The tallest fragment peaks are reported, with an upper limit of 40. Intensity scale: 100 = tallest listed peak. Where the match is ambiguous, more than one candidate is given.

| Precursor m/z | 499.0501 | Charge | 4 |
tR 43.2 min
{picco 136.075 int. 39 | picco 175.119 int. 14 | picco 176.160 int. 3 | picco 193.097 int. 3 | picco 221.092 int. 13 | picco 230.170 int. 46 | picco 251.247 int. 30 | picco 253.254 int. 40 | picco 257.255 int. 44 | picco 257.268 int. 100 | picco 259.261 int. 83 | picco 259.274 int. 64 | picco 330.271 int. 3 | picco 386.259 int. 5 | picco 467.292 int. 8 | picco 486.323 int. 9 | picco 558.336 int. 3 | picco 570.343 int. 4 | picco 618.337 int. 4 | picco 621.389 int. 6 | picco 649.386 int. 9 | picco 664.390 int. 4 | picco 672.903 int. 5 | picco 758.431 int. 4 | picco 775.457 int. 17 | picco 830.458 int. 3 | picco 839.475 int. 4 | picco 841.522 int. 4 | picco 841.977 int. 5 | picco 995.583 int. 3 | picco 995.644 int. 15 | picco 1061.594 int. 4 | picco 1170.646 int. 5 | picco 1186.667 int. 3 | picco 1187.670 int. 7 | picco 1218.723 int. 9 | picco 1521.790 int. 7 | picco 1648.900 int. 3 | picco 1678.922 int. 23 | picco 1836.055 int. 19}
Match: YGAK(+229.16)PK(+229.16)DENK(+229.16)R
Estimated confidence: favoured, 75%
Observed mass: 1992.171 Da
Peak assignments:
136.08 → immonium Y
175.12 → y1
193.10 → a2
221.09 → b2
230.17 → intact tag
621.39 → a4
649.39 → b4
664.39 → y7-NH3^2
672.90 → y7^2
758.43 → y4-NH3
775.46 → y4
1218.72 → b7

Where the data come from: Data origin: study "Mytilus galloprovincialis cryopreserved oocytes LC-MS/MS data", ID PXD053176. Sample organism: Mytilus galloprovincialis. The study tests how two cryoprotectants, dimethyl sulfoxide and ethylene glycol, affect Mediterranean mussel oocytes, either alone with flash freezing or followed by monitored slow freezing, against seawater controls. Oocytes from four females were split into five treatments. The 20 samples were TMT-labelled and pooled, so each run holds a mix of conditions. Experimental condition: material: oocytes; multiplexed conditions: seawater control, DMSO 1.5 M, ethylene glycol 1.5 M, each cryoprotectant with flash freezing or monitored slow freezing; fraction: 5. Protease used: trypsin. Source instrument: LTQ Orbitrap Elite.